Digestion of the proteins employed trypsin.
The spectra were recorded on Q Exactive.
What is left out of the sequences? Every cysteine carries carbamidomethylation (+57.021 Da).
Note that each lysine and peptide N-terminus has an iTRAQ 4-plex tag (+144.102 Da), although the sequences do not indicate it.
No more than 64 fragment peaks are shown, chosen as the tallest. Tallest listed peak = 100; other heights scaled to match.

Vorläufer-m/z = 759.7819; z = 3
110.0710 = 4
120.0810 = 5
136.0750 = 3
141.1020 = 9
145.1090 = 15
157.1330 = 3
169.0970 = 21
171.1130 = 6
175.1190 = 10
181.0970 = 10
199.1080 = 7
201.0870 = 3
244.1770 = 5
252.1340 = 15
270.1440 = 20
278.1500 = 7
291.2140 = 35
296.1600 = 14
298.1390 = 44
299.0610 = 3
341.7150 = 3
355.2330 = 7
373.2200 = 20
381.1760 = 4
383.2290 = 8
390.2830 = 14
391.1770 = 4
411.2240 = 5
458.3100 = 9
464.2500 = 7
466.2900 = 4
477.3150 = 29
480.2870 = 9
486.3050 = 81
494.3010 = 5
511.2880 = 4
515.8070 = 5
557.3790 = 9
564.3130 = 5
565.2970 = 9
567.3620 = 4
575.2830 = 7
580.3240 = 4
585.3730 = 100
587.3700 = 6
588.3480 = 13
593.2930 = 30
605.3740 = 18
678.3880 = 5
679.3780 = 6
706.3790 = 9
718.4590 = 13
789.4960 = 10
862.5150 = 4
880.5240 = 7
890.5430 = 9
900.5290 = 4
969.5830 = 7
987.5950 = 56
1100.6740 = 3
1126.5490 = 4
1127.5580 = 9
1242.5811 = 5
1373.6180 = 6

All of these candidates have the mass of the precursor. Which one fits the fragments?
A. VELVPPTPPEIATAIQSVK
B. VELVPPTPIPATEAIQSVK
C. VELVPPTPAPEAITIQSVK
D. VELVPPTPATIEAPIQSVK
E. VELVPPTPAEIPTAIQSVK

Final answer: E, VELVPPTPAEIPTAIQSVK.

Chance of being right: 99%
What each peak is:
mz,ion
141.1020,int. PA-CO
145.1090,whole tag
169.0970,int. PA
171.1130,int. PT-CO
181.0970,int. PT-H2O
199.1080,int. PT
201.0870,int. AE
244.1770,b1+
252.1340,int. TPA-H2O
270.1440,int. TPA
278.1500,int. PPT-H2O
291.2140,y1+
296.1600,int. PPT
298.1390,int. PAE
373.2200,b2+
383.2290,int. IPTA
390.2830,y2+
411.2240,int. PAEI
458.3100,a3+
464.2500,int. PPTPA
477.3150,y3+
486.3050,b3+
494.3010,y8++
511.2880,int. PTAIQ
557.3790,a4+
567.3620,b4-H2O+
585.3730,b4+
588.3480,y4-NH3+
593.2930,int. PPTPAE
605.3740,y4+
718.4590,y5+
789.4960,y6+
862.5150,b7-H2O+
880.5240,b7+
890.5430,y7+
969.5830,y8-H2O+
987.5950,y8+
1100.6740,y9+